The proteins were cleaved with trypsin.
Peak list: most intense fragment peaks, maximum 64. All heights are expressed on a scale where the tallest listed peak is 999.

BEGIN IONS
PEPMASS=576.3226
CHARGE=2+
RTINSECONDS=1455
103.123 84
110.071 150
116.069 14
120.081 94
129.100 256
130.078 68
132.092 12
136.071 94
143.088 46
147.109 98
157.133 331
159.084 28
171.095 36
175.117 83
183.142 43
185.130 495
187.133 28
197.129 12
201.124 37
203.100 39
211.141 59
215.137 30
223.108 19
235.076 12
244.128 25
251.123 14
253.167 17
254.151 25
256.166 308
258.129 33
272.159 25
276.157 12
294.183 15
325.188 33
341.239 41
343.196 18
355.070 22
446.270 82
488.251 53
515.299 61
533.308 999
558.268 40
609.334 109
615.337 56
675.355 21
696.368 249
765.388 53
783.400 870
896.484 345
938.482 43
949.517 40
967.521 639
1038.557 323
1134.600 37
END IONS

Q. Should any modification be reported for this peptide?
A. No reportable modification.

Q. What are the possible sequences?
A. IAALSSYGTIR
Confidence: 0.99

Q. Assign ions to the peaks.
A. {"157.13": "a_2", "175.12": "y_1", "185.13": "b_2", "197.13": "internal TI-H2O", "201.12": "internal LS", "215.14": "internal TI", "254.15": "internal ALS-H2O", "256.17": "b_3", "272.16": "internal ALS", "343.20": "internal AALS", "446.27": "y_4", "609.33": "y_5", "696.37": "y_6", "765.39": "y_7-H2O", "783.40": "y_7", "896.48": "y_8", "949.52": "y_9-H2O", "967.52": "y_9", "1038.56": "y_10"}

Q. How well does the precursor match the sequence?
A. m/z (calc) = 576.3246; error = -3.4 ppm.